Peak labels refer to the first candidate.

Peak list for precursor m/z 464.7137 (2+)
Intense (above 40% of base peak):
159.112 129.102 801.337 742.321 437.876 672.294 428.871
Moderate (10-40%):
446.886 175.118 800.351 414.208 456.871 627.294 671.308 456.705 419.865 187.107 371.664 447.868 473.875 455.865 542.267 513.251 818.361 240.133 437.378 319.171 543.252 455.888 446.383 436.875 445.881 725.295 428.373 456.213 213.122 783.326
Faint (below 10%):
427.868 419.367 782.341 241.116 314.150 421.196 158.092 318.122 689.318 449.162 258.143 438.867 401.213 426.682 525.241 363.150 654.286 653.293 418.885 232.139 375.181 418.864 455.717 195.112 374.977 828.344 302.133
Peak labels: 175.118 = y1 | 232.139 = y2 | 319.171 = y3 | 513.251 = y5 | 627.294 = y6 | 314.150 = y6²⁺ | 742.321 = y7 | 371.664 = y7²⁺ | 421.196 = y8²⁺ | 187.107 = b2 | 302.133 = b3 | 158.092 = y1-NH3 | 725.295 = y7-NH3 | 363.150 = y7-NH3²⁺ | 159.112 = a2
Peptide candidates: {"SVDNGHSGR": "99%"}
Modifications: none | Molecular formula: C35H57N15O15 | Calculated mass: 927.4159 Da | Intensity explained: 29% | Backbone bonds with an ion: 7 of 8 | Protein match: Titin (Ttn, A2ASS6) | Protein's organism: Mus musculus | Residues the ladder does not order: G5-H6

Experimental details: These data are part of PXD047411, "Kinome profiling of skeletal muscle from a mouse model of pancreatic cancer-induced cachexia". The sample was sourced from Mus musculus. Digestion was done with trypsin. The measurements used Q Exactive HF as the mass spectrometer and HCD for fragmentation.